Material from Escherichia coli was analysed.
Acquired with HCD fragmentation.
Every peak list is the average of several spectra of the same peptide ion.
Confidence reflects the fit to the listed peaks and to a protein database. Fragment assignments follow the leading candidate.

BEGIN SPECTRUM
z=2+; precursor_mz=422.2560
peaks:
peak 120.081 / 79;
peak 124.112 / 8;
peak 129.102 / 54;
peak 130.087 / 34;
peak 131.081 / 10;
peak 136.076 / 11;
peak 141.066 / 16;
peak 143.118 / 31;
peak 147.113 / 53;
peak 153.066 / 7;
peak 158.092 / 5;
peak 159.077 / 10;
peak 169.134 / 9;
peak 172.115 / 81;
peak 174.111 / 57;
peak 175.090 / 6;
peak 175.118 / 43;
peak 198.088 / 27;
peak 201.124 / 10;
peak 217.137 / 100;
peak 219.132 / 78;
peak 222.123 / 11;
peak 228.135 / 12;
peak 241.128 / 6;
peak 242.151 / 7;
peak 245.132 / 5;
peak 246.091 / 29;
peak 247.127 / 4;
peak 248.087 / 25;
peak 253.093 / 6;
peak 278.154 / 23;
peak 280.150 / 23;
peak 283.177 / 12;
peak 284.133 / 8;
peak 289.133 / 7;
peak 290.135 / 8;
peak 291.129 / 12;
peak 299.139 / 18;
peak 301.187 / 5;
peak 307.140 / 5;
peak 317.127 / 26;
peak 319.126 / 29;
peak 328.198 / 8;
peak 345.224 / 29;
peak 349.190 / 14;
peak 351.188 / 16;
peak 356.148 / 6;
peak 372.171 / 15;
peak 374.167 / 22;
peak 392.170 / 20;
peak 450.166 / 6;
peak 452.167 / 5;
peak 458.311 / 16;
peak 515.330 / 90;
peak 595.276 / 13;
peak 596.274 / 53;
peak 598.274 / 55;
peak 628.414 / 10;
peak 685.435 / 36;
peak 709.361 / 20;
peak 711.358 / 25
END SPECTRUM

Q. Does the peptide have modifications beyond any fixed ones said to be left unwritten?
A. No reportable modification.

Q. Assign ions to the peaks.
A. y1 (175.118), y3 (345.224), y4 (458.311), y5 (515.330), y6 (628.414), y7 (685.435), b2 (159.077), y1-NH3 (158.092), y3-NH3 (328.198), b2-H2O (141.066), b3-H2O (198.088), a2 (131.081), GLG internal (228.135), GIA internal (242.151)

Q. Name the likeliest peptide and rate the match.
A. GTGLGIAVR (confidence 0.99)

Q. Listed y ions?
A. y1, y3, y4, y5, y6 and y7.

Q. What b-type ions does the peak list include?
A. b2.

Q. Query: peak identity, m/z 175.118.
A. At m/z 175.118 the ion is y1, which denotes the last residue (R), charge 1+.